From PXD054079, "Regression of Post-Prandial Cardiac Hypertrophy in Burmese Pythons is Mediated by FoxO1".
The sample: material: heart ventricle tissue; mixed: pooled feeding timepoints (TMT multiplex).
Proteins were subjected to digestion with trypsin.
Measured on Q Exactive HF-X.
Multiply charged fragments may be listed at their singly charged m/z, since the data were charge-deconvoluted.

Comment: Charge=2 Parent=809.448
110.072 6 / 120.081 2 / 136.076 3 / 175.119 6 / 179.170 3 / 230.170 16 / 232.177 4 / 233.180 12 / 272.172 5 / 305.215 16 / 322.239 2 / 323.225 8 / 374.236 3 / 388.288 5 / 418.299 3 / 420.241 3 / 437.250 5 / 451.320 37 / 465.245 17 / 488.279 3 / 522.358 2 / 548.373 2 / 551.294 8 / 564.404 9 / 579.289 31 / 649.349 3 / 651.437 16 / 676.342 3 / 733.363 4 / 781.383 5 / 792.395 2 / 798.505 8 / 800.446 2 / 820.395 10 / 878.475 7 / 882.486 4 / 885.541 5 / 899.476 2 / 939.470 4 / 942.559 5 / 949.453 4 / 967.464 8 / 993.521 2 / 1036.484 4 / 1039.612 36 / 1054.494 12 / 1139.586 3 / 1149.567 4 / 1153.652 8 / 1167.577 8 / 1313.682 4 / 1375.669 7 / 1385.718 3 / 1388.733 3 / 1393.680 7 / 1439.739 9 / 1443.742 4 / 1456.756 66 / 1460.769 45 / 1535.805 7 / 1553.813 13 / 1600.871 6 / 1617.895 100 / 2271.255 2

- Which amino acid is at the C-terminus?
  Lysine (K).

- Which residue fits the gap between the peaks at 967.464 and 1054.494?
  The observed gap, 87.030, agrees with the residue mass of serine (S), 87.032.

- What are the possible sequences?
  [TMTpro]-C[Carbamidomethyl]NPGSFSIK[TMTpro]
Estimated confidence: confident
Close rivals: none close

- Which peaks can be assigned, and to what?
  1617.895  precursor
451.320  y1
1039.612  y7
579.289  b2
465.245  b1
651.437  y3
305.215  intact tag
1054.494  b7
820.395  b5
564.404  y2
967.464  b6
551.294  a2
798.505  y4
1153.652  y8
1167.577  b8
885.541  y5
437.250  a1
942.559  y6
733.363  b4
1149.567  b8-H2O
949.453  b6-H2O
1036.484  b7-H2O
939.470  a6
1139.586  a8
676.342  b3
792.395  a5
800.446  precursor-H2O²⁺
120.081  immonium F

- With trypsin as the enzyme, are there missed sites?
  No site was missed.

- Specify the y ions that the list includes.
  y1, y2, y3, y4, y5, y6, y7 and y8.

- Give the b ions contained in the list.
  b1, b2, b3, b4, b5, b6, b7 and b8.

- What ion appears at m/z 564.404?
  The peak at m/z 564.404 is the ion y2, which here means the last 2 residues (IK), charge 1+.